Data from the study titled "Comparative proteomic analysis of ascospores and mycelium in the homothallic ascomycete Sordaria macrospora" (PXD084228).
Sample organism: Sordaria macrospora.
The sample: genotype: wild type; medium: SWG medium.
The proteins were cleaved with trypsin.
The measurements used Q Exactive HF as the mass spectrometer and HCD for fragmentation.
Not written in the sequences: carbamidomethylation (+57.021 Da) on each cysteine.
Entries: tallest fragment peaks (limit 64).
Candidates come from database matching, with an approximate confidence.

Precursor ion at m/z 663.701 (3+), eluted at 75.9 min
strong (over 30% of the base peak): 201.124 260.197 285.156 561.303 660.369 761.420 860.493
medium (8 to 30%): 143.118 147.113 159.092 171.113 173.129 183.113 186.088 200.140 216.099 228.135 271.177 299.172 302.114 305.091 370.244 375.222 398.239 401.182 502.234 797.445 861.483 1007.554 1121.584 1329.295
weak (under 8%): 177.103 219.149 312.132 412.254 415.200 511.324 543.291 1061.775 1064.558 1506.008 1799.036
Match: VANILATGGAGGFVTVWDLK 0.99
Modified residues: none
Chemical formula: C92H145N23O26
Calculated mass: 1988.0731 Da
Share of listed intensity explained: 86%
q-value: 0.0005
Source protein: Protein transport protein SEC31 (SMACR_06728, A0A8S8ZL78)
Residues: 175-194
Species: Sordaria macrospora
Fragment assignments:
147.11: y1
260.20: y2
375.22: y3
561.30: y4
660.37: y5
761.42: y6
860.49: y7
1007.55: y8
1121.58: y10
171.11: b2
285.16: b3
398.24: b4
511.32: b5
797.45: b9
543.29: y4-H2O
143.12: a2
370.24: a4
173.13: internal-VT-CO
183.11: internal-VT-H2O
186.09: internal-AN
200.14: internal-NI-CO
201.12: internal-VT
216.10: internal-TGG
228.14: internal-NI
299.17: internal-ANI
302.11: internal-WD
401.18: internal-VWD
412.25: internal-ANIL
415.20: internal-WDL
159.09: imm W